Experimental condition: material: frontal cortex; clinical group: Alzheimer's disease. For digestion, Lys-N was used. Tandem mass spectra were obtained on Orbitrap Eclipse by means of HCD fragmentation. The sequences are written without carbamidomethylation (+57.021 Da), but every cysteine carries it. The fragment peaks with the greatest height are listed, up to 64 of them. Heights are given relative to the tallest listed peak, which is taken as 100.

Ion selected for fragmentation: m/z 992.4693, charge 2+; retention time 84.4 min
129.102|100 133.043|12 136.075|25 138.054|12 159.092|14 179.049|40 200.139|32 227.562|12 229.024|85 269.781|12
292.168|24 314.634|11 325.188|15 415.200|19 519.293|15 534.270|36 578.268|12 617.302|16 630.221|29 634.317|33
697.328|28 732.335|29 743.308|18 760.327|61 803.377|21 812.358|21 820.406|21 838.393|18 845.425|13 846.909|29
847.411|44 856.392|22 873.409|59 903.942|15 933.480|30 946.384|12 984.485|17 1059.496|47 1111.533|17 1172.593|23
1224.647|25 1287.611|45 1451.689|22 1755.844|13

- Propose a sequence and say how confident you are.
  KCDENILWLDYKNIC
How sure: 0.99

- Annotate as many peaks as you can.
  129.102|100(?) 133.043|12(imm(C(cam))) 136.075|25(imm(Y)) 138.054|12(?) 159.092|14(imm(W)) 179.049|40(y1) 200.139|32(?) 227.562|12(?) 229.024|85(?) 269.781|12(?)
292.168|24(internal-YK) 314.634|11(?) 325.188|15(?) 415.200|19(internal-WLD) 519.293|15(internal-YKNI) 534.270|36(y4) 578.268|12(b9-NH3++) 617.302|16(?) 630.221|29(b5-NH3) 634.317|33(?)
697.328|28(y5) 732.335|29(a6) 743.308|18(b6-NH3) 760.327|61(b6) 803.377|21(?) 812.358|21(y6) 820.406|21(?) 838.393|18(b13-NH3++) 845.425|13(a7) 846.909|29(b13++)
847.411|44(b13++ iso1) 856.392|22(b7-NH3) 873.409|59(b7) 903.942|15(?) 933.480|30(?) 946.384|12(?) 984.485|17(?) 1059.496|47(b8) 1111.533|17(y8) 1172.593|23(b9)
1224.647|25(?) 1287.611|45(b10) 1451.689|22(?) 1755.844|13(?)

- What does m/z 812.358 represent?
  m/z 812.358, ion y6, the last 6 residues (DYKNIC), charge 1+.

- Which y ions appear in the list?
  y1, y4, y5, y6 and y8.